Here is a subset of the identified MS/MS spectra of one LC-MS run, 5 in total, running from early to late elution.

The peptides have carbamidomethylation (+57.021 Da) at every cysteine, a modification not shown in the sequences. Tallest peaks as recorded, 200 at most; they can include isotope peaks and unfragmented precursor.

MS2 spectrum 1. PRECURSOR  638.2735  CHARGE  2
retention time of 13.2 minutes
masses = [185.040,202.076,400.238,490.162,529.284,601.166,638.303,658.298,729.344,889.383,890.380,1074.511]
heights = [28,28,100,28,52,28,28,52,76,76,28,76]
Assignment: SNGQCAEEPQR
Match confidence: 0.99
Also possible: none found
Peak identities:
  400.238 y3
  529.284 y4
  658.298 y5
  729.344 y6
  889.383 y7
  202.076 b2
  490.162 CAEE internal
  890.380 y7 13C

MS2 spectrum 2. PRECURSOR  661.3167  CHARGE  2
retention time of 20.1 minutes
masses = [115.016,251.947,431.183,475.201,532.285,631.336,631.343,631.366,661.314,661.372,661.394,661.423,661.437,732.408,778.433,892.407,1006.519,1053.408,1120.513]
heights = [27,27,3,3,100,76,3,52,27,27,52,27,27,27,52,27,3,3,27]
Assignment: NSNNNFVTAQGR
Match confidence: 0.90
Also possible: none found
Peak identities:
  532.285 y5
  631.343 y6
  778.433 y7
  1006.519 y9
  1120.513 y10
  661.314 precursor^2

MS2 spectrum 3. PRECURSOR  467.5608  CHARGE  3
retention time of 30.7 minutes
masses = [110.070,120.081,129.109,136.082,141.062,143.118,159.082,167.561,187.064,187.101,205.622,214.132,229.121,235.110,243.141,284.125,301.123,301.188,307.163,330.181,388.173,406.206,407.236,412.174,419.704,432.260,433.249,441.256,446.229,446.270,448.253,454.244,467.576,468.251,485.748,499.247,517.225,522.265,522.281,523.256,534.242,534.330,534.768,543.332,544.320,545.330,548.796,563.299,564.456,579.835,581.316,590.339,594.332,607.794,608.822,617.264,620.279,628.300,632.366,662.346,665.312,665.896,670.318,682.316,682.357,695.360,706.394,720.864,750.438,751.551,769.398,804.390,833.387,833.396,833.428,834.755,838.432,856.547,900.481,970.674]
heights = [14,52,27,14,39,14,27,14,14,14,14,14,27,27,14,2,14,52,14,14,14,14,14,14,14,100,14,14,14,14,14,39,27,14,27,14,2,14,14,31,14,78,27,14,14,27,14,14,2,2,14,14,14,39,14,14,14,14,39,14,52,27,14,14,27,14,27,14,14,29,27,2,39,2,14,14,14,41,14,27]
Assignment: ADFPHNGVDFPGK
Match confidence: 0.99
Also possible: none found
Peak identities:
  301.188 y3
  448.253 y4
  563.299 y5
  662.346 y6
  833.428 y8
  485.748 y9^2
  607.794 y11^2
  665.312 y12^2
  187.064 b2
  682.316 b6
  419.704 b8^2
  187.101 y2-NH3
  159.082 a2
  620.279 PHNGVD internal
  110.070 immonium H
  120.081 immonium F

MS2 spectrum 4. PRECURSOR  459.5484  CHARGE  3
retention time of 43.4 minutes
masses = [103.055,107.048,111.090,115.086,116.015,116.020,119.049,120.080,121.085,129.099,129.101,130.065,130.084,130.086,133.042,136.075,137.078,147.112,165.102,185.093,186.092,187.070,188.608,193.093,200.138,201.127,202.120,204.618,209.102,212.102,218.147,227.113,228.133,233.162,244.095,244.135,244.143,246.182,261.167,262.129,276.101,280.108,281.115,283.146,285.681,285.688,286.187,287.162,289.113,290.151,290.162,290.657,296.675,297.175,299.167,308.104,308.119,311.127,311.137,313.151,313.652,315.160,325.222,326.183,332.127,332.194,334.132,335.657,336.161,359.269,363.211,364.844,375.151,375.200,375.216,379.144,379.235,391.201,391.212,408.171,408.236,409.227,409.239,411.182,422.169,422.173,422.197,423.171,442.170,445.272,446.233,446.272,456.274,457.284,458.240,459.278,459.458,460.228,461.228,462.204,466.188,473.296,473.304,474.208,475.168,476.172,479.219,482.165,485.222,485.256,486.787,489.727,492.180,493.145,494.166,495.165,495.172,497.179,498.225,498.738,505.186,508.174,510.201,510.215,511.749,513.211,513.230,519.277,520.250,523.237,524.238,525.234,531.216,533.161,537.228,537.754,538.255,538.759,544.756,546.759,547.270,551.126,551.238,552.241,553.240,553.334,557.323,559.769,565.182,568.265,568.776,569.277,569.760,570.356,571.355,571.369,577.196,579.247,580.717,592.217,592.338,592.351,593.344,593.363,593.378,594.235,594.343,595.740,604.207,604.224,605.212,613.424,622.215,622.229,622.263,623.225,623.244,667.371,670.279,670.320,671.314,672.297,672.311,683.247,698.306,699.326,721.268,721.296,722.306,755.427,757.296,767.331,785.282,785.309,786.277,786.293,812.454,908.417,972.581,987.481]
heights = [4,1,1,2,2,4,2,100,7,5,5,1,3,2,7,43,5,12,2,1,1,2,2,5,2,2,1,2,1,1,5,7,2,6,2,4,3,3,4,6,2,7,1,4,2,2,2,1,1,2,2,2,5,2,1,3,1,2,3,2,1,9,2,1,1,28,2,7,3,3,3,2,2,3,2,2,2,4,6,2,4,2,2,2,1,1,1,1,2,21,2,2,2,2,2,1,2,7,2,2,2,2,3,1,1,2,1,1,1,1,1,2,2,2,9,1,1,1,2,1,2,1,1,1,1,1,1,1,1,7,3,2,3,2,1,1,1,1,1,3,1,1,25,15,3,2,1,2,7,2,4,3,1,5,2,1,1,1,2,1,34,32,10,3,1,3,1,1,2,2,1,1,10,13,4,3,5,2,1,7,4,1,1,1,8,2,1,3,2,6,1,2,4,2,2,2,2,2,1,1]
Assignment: CFADAGYFINAK
Match confidence: 0.99
Also possible: none found
Peak identities:
  147.112 y1
  218.147 y2
  332.194 y3
  445.272 y4
  592.351 y5
  296.675 y5^2
  755.427 y6
  812.454 y7
  308.104 b2
  379.144 b3
  494.166 b4
  622.229 b6
  785.282 b7
  129.101 y1-H2O
  130.086 y1-NH3
  200.138 y2-H2O
  201.127 y2-NH3
  315.160 y3-NH3
  476.172 b4-H2O
  604.207 b6-H2O
  133.042 a1
  280.108 a2
  594.235 a6
  757.296 a7
  187.070 AD internal
  228.133 IN internal
  244.095 DAG internal
  283.146 YF-CO internal
  299.167 INA internal
  311.137 YF internal
  375.200 FIN internal
  446.233 FINA internal
  120.080 immonium F
  136.075 immonium Y
  121.085 immonium F 13C
  137.078 immonium Y 13C
  281.115 a2 13C
  297.175 y5^2 13C
  446.272 y4 13C
  495.165 b4 13C
  495.172 b4 13C
  593.344 y5 13C
  593.363 y5 13C
  605.212 b6-H2O 13C
  623.225 b6 13C
  623.244 b6 13C
  786.277 b7 13C
  786.293 b7 13C

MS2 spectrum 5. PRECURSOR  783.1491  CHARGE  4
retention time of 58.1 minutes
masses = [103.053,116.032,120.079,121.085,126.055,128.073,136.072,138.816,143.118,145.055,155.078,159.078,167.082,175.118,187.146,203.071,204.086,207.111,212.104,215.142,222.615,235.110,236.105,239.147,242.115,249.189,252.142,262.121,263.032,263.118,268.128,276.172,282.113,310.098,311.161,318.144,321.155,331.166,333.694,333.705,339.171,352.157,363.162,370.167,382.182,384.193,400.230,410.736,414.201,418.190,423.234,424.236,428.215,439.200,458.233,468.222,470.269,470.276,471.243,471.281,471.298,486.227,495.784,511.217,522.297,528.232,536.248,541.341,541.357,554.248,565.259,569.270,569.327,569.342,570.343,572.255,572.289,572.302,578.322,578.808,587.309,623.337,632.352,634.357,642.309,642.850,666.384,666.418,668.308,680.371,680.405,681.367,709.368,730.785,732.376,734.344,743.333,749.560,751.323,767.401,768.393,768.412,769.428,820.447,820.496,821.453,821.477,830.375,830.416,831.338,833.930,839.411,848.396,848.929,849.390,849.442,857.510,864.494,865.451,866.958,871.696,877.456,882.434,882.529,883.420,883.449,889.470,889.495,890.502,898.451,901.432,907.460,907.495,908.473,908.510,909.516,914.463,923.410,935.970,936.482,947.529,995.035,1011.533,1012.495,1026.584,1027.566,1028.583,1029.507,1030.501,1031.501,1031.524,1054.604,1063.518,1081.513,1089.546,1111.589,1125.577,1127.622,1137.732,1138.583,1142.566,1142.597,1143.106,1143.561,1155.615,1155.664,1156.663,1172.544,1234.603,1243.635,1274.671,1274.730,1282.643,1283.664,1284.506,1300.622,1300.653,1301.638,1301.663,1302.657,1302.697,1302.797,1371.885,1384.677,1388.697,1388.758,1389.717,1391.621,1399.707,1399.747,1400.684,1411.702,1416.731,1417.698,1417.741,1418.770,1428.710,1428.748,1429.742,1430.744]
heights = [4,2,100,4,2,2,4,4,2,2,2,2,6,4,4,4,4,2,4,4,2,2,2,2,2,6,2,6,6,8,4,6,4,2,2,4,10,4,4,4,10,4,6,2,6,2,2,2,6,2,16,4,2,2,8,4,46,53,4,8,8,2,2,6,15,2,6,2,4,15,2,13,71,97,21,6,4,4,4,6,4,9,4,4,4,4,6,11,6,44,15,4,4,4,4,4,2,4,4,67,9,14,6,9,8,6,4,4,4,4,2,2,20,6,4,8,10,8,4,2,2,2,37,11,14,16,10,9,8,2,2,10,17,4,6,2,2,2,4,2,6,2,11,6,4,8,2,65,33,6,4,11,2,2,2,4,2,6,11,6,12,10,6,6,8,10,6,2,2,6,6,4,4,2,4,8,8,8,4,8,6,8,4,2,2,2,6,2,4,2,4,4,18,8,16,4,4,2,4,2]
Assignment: RVVDVPPGSFTFNPSTGAGTIFDSGTVFTR
Match confidence: 0.99
Also possible: none found
Peak identities:
  175.118 y1
  276.172 y2
  423.234 y3
  522.297 y4
  623.337 y5
  680.371 y6
  767.401 y7
  384.193 y7^2
  882.434 y8
  1029.507 y9
  1142.597 y10
  1243.635 y11
  1300.653 y12
  1428.710 y14
  914.463 y18^2
  470.269 b4
  569.342 b5
  666.384 b6
  333.705 b6^2
  820.447 b8
  410.736 b8^2
  907.495 b9
  1054.604 b10
  1155.615 b11
  578.322 b11^2
  1302.697 b12
  1416.731 b13
  1012.495 y9-NH3
  1125.577 y10-NH3
  1282.643 y12-H2O
  1283.664 y12-NH3
  642.309 y12-NH3^2
  1411.702 y14-NH3
  848.396 y17-H2O^2
  848.929 y17-NH3^2
  239.147 b2-NH3
  120.079 b2-NH3^2
  889.495 b9-H2O
  1138.583 b11-NH3
  569.327 b11-H2O^2
  642.850 b12-H2O^2
  1399.707 b13-NH3
  541.341 a5
  1026.584 a10
  1127.622 a11
  155.078 PG internal
  159.078 TG internal
  187.146 TI-CO internal
  207.111 SF-CO internal
  212.104 NP internal
  215.142 TI internal
  235.110 SF internal
  242.115 PGS internal
  262.121 FN internal
  339.171 PPGS internal
  363.162 TFN internal
  414.201 PSTGA internal
  486.227 PPGSF internal
  424.236 y3 13C
  471.281 b4 13C
  570.343 b5 13C
  681.367 y6 13C
  768.393 y7 13C
  768.412 y7 13C
  821.453 b8 13C
  849.442 y17-NH3^2 13C
  883.449 y8 13C
  890.502 b9-H2O 13C
  908.510 b9 13C
  909.516 b9 13C2
  1030.501 y9 13C
  1031.501 y9 13C2
  1301.638 y12 13C
  1301.663 y12 13C
  1302.657 y12 13C2
  1417.741 b13 13C

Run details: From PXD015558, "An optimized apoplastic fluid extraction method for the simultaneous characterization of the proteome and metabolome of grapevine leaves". Sampled organism(s): Vitis vinifera. The study optimises a vacuum-infiltration-centrifugation method to extract apoplastic fluid from grapevine leaves for simultaneous proteome and metabolome profiling. Two cultivars, Trincadeira and Regent, were sampled from clonal plants. Proteins were fractionated by 1D gel and digested in-gel. Sample conditions: material: leaf apoplastic fluid; extract: apoplastic proteins, methanol/ammonium acetate precipitated, in-gel trypsin digest. Enzymatic digestion was performed using trypsin. The measurements were made on TripleTOF 6600.